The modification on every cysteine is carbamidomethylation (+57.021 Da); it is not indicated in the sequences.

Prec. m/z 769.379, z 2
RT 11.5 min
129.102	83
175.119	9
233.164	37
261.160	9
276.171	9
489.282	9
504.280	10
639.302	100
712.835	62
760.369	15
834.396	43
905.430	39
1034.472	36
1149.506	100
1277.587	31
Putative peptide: no peptide assigned

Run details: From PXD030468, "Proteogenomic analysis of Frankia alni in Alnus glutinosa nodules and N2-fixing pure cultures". Proteogenomic comparison of the nitrogen-fixing actinobacterium Frankia alni in symbiosis (Alnus glutinosa root nodules, 21 days after inoculation) with nitrogen-replete pure cultures grown on propionate and ammonium. Proteins were quantified by spectral counting to find those more or less abundant in nodules. The sample: organism: Frankia alni; strain: ACN14a. Digestion was done with trypsin. Data acquired on Q Exactive HF.